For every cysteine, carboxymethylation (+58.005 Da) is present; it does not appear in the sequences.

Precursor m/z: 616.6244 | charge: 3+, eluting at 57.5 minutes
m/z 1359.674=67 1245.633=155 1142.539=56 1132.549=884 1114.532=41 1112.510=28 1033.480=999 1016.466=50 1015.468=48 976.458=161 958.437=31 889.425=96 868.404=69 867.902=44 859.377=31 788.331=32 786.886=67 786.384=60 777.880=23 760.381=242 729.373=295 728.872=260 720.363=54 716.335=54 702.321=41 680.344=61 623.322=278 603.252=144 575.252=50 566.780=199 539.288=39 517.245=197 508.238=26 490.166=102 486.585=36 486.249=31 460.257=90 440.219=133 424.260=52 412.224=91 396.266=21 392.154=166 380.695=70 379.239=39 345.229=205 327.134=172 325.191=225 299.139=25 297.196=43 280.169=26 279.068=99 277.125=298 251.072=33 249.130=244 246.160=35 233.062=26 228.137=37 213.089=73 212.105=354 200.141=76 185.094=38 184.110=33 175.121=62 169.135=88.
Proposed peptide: IM(+31.99)DPNIVGSEHYDVAR, probability 0.90
PTMs: dioxidation on M2
Intensity explained: 92%
Bonds covered: 15 of 15
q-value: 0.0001
Neutral mass: 1846.851 Da
Order taken from the database: none
Fragment ions: 175.121 -> y1 | 184.110 -> internal PN-CO | 185.094 -> internal DP-CO | 200.141 -> internal NI-CO | 212.105 -> internal PN | 213.089 -> internal DP | 228.137 -> internal NI | 246.160 -> y2 | 249.130 -> a2 | 251.072 -> internal M(+31.99)D-CO | 277.125 -> b2 | 279.068 -> internal M(+31.99)D | 325.191 -> internal PNI | 327.134 -> internal DPN | 345.229 -> y3 | 380.695 -> y6^2 | 392.154 -> b3 | 424.260 -> internal PNIV | 440.219 -> internal DPNI | 460.257 -> y4 | 486.249 -> y13^3 | 486.585 -> y13^3 isotope | 490.166 -> internal M(+31.99)DPN | 508.238 -> y9-H2O^2 | 517.245 -> y9^2 | 566.780 -> y10^2 | 575.252 -> a5 | 603.252 -> b5 | 623.322 -> y5 | 680.344 -> y12^2 | 716.335 -> b6 | 720.363 -> y13-NH3^2 | 728.872 -> y13^2 | 729.373 -> y13^2 isotope | 760.381 -> y6 | 786.384 -> y14^2 | 786.886 -> y14^2 isotope | 867.902 -> y15^2 | 868.404 -> y15^2 isotope | 889.425 -> y7 | 976.458 -> y8 | 1015.468 -> y9-H2O | 1016.466 -> y9-H2O isotope | 1033.480 -> y9 | 1114.532 -> y10-H2O | 1132.549 -> y10 | 1245.633 -> y11 | 1359.674 -> y12

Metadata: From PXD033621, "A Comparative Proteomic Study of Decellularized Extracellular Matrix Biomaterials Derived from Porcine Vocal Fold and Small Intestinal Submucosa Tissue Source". Taxonomy: Sus scrofa. Enzyme used for proteolysis: trypsin. The experiment used Orbitrap Fusion as its mass spectrometer.